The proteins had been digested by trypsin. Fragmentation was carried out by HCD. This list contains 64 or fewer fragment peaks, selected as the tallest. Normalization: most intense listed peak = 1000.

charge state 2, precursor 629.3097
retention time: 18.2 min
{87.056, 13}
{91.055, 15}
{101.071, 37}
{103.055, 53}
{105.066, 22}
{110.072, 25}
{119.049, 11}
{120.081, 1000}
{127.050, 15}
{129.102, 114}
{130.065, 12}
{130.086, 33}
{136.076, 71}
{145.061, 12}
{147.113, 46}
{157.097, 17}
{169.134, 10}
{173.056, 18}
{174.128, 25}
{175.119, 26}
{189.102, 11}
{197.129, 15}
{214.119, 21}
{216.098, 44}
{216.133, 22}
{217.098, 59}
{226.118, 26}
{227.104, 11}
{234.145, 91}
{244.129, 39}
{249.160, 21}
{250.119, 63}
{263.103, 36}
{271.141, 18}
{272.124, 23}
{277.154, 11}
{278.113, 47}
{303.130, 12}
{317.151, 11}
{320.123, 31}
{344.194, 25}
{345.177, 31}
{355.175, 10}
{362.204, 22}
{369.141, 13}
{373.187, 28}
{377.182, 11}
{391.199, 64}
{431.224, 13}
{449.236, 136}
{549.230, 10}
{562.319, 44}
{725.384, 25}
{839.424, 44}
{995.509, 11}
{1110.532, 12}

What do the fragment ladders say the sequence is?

The neutral mass calculated from the precursor m/z 629.3097 and charge 2+ is 1256.605 Da.

y ladder as read from the C-terminus, with water plus a proton (19.018) as the base:
y1 147.113: +128.095 = K
y2 234.145: +87.032 = S
y3 362.204: +128.059 = Q
y4 449.236: +87.032 = S
y5 562.319: +113.083 = L/I
y6 725.384: +163.065 = Y
y7 839.424: +114.040 = N
y 995.509: +156.085 = a gap (could be R, or G + V, in either order)
y 1110.532: +115.023 = a gap consistent with D
MH+ minus the last y ion: 147.08 = F

Reading from the N-terminal end, the b series starts at a proton (1.007):
b2 263.103: +262.096 = a gap (could be D + F, or M + M, in either order)
b3 320.123: +57.020 = G

Given the precursor mass, the b ion at 320.123 and the y ion at 839.424 break bonds that are 99.07 apart: V

Partial sequence: F(115.023 Da)GVNYLSQSK. Mass does not tell L from I, so L stands for either.

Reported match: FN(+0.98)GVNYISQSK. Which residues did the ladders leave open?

115.023: N(+0.98), 115.027 by calculation
Calculated mass 1256.604 Da; observed 1256.605 Da.

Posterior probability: 99%
Peak assignments:
| m/z | ion |
|---|---|
| 147.113 | y1+ |
| 234.145 | y2+ |
| 362.204 | y3+ |
| 449.236 | y4+ |
| 562.319 | y5+ |
| 725.384 | y6+ |
| 839.424 | y7+ |
| 995.509 | y9+ |
| 1110.532 | y10+ |
| 263.103 | b2+ |
| 320.123 | b3+ |
| 129.102 | y1-H2O+ |
| 130.086 | y1-NH3+ |
| 216.133 | y2-H2O+ |
| 344.194 | y3-H2O+ |
| 345.177 | y3-NH3+ |
| 431.224 | y4-H2O+ |
| 145.061 | int. N(+0.98)G-CO |
| 157.097 | int. GV |
| 173.056 | int. N(+0.98)G |
| 214.119 | int. VN |
| 216.098 | int. SQ |
| 249.160 | int. YI-CO |
| 250.119 | int. NY-CO |
| 271.141 | int. GVN |
| 272.124 | int. N(+0.98)GV |
| 277.154 | int. YI |
| 278.113 | int. NY |
| 303.130 | int. SQS |
| 377.182 | int. VNY |
| 391.199 | int. NYI |
| 87.056 | imm. N |
| 101.071 | imm. Q |
| 120.081 | imm. F |
| 136.076 | imm. Y |